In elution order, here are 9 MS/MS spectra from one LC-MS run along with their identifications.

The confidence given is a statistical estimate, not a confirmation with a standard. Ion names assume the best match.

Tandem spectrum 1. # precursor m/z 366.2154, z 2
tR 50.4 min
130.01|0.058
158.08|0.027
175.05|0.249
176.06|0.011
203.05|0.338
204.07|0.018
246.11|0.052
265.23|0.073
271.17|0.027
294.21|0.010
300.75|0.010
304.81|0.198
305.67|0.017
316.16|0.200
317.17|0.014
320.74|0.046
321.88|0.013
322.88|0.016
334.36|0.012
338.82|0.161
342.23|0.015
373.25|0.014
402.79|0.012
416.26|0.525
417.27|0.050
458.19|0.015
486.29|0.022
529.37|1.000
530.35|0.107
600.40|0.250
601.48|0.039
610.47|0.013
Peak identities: 246.11 (y2), 416.26 (y4), 529.37 (y5), 265.23 (y5++), 600.40 (y6), 203.05 (b2), 316.16 (b3), 486.29 (b5), 158.08 (y1-NH3), 175.05 (a2 or y1), 417.27 (y4 iso1), 530.35 (y5 iso1), 601.48 (y6 iso1)
Possible peptides: {"MALGLAR": "high, 99%"}
Calculated mass: 730.4160 Da | Intensity explained: 81% | Cleavages seen: 4 of 6 | Neutral mass: 730.416 Da

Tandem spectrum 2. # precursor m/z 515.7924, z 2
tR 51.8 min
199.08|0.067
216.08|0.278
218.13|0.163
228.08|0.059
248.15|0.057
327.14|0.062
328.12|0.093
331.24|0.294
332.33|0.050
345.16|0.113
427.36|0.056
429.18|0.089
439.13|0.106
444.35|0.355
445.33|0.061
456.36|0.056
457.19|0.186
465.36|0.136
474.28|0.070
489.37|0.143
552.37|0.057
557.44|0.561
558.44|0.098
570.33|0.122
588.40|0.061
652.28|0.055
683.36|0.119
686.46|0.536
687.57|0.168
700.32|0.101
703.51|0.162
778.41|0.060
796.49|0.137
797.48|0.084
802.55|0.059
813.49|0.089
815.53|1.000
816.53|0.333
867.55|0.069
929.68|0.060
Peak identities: 218.13 (y2), 331.24 (y3), 444.35 (y4), 557.44 (y5), 686.46 (y6), 815.53 (y7), 929.68 (y8), 465.36 (y8++), 216.08 (b2), 345.16 (b3), 474.28 (b4), 700.32 (b6), 813.49 (b7), 427.36 (y4-NH3), 199.08 (b2-NH3), 327.14 (b3-H2O), 328.12 (b3-NH3), 457.19 (b4-NH3), 570.33 (b5-NH3), 683.36 (b6-NH3), 796.49 (b7-NH3), 867.55 (b8-NH3), 445.33 (y4 iso1), 558.44 (y5 iso1), 687.57 (y6 iso1), 816.53 (y7 iso1)
Possible peptides: {"TNEELLIAK": "high, 99%"}
Calculated mass: 1029.5706 Da | Intensity explained: 83% | Cleavages seen: 7 of 8 | Neutral mass: 1029.570 Da

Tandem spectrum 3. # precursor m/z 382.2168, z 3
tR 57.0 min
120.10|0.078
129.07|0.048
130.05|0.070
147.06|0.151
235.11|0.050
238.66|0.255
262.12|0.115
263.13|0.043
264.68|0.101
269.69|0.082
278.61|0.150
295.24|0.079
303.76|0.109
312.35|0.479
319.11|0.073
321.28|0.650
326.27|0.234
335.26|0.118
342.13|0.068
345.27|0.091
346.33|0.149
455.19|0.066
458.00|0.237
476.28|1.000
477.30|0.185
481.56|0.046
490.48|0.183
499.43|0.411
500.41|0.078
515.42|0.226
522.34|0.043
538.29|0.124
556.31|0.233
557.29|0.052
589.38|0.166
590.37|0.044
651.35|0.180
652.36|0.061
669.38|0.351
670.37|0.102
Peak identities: 147.06 (y1), 262.12 (y2), 476.28 (y4), 238.66 (y4++), 589.38 (y5), 295.24 (y5++), 499.43 (y9++), 342.13 (b3), 455.19 (b4), 556.31 (b5), 278.61 (b5++), 669.38 (b6), 335.26 (b6++), 129.07 (y1-H2O), 130.05 (y1-NH3), 538.29 (b5-H2O), 269.69 (b5-H2O++), 651.35 (b6-H2O), 326.27 (b6-H2O++), 477.30 (y4 iso1), 557.29 (b5 iso1), 590.37 (y5 iso1), 652.36 (b6-H2O iso1), 670.37 (b6 iso1)
Possible peptides: {"FGHLTIITDK": "high, 99%"}
Calculated mass: 1143.6288 Da | Intensity explained: 62% | Cleavages seen: 7 of 9 | Neutral mass: 1143.629 Da

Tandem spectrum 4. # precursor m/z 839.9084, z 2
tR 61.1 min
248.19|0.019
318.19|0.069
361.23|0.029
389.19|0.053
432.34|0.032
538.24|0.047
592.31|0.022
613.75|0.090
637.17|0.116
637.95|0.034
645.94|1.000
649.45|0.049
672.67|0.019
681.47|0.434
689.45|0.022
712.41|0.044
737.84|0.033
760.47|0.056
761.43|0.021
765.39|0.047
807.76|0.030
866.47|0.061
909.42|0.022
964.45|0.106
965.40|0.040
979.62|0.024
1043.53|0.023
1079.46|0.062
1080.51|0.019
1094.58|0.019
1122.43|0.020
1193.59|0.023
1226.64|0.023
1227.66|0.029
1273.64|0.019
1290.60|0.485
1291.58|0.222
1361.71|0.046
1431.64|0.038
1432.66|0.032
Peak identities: 248.19 (y2), 432.34 (y4), 689.45 (y6), 760.47 (y7), 964.45 (y9), 1079.46 (y10), 1193.59 (y11), 1290.60 (y12), 645.94 (y12++), 1361.71 (y13), 681.47 (y13++), 737.84 (y14++), 318.19 (b3), 389.19 (b4), 1431.64 (b14), 1273.64 (y12-NH3), 637.17 (y12-H2O++ or y12-NH3++), 761.43 (y7 iso1), 965.40 (y9 iso1), 1080.51 (y10 iso1), 1291.58 (y12 iso1), 1432.66 (b14 iso1)
Possible peptides: {"GFLAPNDGM(+15.99)AEQAITK": "high, 99%"}
Calculated mass: 1677.8032 Da | Intensity explained: 82% | Cleavages seen: 10 of 15 | Neutral mass: 1677.802 Da

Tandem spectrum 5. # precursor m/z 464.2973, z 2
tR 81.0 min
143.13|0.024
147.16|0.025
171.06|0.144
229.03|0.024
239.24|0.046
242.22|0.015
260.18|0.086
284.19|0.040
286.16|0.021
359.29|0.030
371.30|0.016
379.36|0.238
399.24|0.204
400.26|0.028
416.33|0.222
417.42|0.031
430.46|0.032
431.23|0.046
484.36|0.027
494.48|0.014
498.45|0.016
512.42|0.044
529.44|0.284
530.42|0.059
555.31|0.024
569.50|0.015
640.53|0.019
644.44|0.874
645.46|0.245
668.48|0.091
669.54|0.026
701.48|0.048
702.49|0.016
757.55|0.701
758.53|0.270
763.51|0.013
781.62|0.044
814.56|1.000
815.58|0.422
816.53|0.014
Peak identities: 147.16 (y1), 260.18 (y2), 359.29 (y3), 416.33 (y4), 529.44 (y5), 644.44 (y6), 757.55 (y7), 379.36 (y7++), 814.56 (y8), 171.06 (b2), 284.19 (b3), 399.24 (b4), 668.48 (b7), 781.62 (b8), 242.22 (y2-H2O), 763.51 (b8-H2O), 143.13 (a2), 484.36 (a5), 400.26 (b4 iso1), 417.42 (y4 iso1), 530.42 (y5 iso1), 645.46 (y6 iso1), 669.54 (b7 iso1), 758.53 (y7 iso1), 815.58 (y8 iso1)
Possible peptides: {"IGIDLGVLK": "high, 99%"}
Calculated mass: 926.5801 Da | Intensity explained: 93% | Cleavages seen: 8 of 8 | Neutral mass: 926.580 Da

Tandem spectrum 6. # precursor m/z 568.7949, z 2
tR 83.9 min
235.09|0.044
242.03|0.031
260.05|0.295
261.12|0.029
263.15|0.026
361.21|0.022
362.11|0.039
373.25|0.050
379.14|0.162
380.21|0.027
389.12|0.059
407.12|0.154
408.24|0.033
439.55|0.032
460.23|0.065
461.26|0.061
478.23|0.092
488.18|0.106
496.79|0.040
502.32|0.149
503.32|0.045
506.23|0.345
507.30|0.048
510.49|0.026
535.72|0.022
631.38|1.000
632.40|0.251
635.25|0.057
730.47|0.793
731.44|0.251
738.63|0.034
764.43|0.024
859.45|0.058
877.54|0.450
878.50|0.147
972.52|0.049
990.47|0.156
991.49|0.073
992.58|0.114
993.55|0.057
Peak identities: 373.25 (y3), 502.32 (y4), 631.38 (y5), 730.47 (y6), 877.54 (y7), 992.58 (y8), 496.79 (y8++), 260.05 (b3), 407.12 (b4), 506.23 (b5), 635.25 (b6), 764.43 (b7), 990.47 (b9), 242.03 (b3-H2O), 389.12 (b4-H2O), 488.18 (b5-H2O), 972.52 (b9-H2O), 379.14 (a4), 478.23 (a5), 408.24 (b4 iso1), 503.32 (y4 iso1), 507.30 (b5 iso1), 632.40 (y5 iso1), 731.44 (y6 iso1), 878.50 (y7 iso1), 991.49 (b9 iso1), 993.55 (y8 iso1)
Possible peptides: {"SGDFVEELIK": "high, 99%"}
Calculated mass: 1135.5761 Da | Intensity explained: 91% | Cleavages seen: 7 of 9 | Neutral mass: 1135.575 Da

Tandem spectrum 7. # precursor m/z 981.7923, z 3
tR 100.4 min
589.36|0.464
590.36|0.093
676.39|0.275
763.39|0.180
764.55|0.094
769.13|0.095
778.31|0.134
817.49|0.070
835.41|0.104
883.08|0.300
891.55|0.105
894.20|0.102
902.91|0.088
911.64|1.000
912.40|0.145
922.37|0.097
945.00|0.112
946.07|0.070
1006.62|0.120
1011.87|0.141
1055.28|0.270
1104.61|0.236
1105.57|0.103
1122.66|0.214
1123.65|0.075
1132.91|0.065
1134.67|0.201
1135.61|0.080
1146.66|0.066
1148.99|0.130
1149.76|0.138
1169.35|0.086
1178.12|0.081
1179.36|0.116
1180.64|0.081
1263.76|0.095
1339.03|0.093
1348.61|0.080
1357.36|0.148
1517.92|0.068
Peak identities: 589.36 (y5), 676.39 (y6), 763.39 (y7), 891.55 (y8), 1006.62 (y9), 1263.76 (y11), 778.31 (y13++), 883.08 (y15++), 911.64 (y16++), 1011.87 (y18++), 1055.28 (y19++), 1148.99 (y21++), 1357.36 (y24++), 835.41 (b7), 922.37 (b8), 1122.66 (b10), 1517.92 (b14), 1178.12 (b21++), 769.13 (y13-H2O++), 817.49 (b7-H2O), 1104.61 (b10-H2O), 1169.35 (b21-H2O++), 1134.67 (y10 or b20++), 590.36 (y5 iso1), 764.55 (y7 iso1), 1105.57 (b10-H2O iso1), 1123.65 (b10 iso1)
Possible peptides: {"MVTEWGMSSLGPIQYEQDQSSPFLGR": "high, 99%"}
Calculated mass: 2942.3579 Da | Intensity explained: 80% | Cleavages seen: 14 of 25 | Neutral mass: 2942.355 Da

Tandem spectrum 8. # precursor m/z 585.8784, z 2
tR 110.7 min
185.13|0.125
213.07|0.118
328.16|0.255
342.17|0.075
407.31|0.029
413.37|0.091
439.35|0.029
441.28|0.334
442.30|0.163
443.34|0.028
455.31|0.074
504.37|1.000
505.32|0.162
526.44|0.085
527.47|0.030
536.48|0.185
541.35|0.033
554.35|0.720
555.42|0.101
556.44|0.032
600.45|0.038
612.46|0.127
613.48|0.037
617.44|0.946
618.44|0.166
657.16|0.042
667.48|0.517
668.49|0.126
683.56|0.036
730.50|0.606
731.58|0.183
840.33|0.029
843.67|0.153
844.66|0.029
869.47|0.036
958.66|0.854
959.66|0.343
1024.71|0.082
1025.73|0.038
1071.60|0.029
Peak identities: 407.31 (y3), 504.37 (y4), 617.44 (y5), 730.50 (y6), 843.67 (y7), 958.66 (y8), 1071.60 (y9), 213.07 (b2), 328.16 (b3), 441.28 (b4), 554.35 (b5), 667.48 (b6), 1024.71 (b9), 600.45 (y5-NH3), 185.13 (a2), 413.37 (a4), 526.44 (a5), 536.48 (y9++ or b5-H2O), 505.32 (y4 iso1), 555.42 (b5 iso1), 618.44 (y5 iso1), 668.49 (b6 iso1), 731.58 (y6 iso1), 844.66 (y7 iso1), 959.66 (y8 iso1), 1025.73 (b9 iso1)
Possible peptides: {"VIDLLIPFIK": "high, 99%"}
Calculated mass: 1169.7424 Da | Intensity explained: 90% | Cleavages seen: 8 of 9 | Neutral mass: 1169.742 Da

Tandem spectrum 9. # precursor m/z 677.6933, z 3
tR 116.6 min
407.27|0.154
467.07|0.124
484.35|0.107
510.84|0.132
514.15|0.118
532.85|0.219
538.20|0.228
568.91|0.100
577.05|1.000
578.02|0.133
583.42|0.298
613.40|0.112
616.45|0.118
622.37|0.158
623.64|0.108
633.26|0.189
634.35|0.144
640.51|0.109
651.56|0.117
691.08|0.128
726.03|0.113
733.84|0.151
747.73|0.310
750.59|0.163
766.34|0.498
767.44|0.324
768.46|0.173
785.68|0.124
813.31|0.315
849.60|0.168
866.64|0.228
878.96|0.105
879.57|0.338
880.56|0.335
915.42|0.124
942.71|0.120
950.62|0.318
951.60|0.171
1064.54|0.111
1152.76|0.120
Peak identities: 407.27 (y3), 538.20 (y4), 651.56 (y5), 766.34 (y6), 879.57 (y7), 950.62 (y8), 1064.54 (y9), 583.42 (y10++), 866.64 (b9), 484.35 (b10++), 1152.76 (b12), 577.05 (b12++), 691.08 (b14++), 747.73 (b15++), 813.31 (b16++), 878.96 (b17++), 622.37 (b6-NH3), 951.60 (y8 iso1)
Possible peptides: {"IALNNIGAVTNALDLMMEK": "high, 99%"}
Calculated mass: 2030.0540 Da | Intensity explained: 58% | Cleavages seen: 9 of 18 | Neutral mass: 2030.058 Da

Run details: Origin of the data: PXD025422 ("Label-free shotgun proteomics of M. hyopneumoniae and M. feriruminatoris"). The study's record names Mesomycoplasma hyopneumoniae 232 and Mycoplasma feriruminatoris. Sample conditions: strain: 232; material: cells; medium: Hayflick medium without glucose with 0.5% sodium pyruvate; time: 48 h growth. Cleavage enzyme: trypsin. Acquisition details: instrument LTQ Orbitrap Velos, fragmentation CID. MS2 resolution: low (0.5 m/z tolerance).